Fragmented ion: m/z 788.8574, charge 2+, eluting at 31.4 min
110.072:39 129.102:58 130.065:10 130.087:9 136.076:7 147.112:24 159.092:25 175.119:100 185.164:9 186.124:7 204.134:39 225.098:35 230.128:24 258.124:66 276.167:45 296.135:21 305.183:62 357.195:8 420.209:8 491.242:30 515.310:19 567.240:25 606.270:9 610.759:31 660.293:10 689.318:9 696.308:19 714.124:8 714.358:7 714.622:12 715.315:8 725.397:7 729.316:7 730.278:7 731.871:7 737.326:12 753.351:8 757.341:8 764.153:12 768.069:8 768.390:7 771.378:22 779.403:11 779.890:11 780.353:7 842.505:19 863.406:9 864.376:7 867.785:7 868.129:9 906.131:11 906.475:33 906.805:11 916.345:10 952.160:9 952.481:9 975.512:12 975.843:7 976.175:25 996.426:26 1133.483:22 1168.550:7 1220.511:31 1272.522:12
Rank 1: WAVSHDQFDADTGK, secure, 99%
Mods: none
Intensity explained: 54%
Backbone bonds with an ion: 12 of 13
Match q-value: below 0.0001
Protein's organism: Frankia alni
Order taken from the database: W1-A2
Labelled peaks:
258.124: b2
305.183: y3
129.102: y1-H2O
110.072: immonium H
204.134: y2
225.098: internal SH
1220.511: y11
610.759: y11++
491.242: y5
996.426: y9
567.240: y10++
159.092: immonium W
147.112: y1
230.128: a2
1133.483: y10
696.308: b6
1272.522: b11
660.293: y12++
606.270: y6
130.087: y1-NH3
420.209: y4
357.195: b3
753.351: y7
864.376: y8-NH3
186.124: y2-H2O
780.353: parent-NH3++

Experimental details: The sample derives from Frankia alni ACN14a. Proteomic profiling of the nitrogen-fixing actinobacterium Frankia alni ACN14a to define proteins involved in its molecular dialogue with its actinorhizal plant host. Experimental condition: strain: ACN14a. Peptides were generated by digestion with trypsin. The peptides were measured on Q Exactive.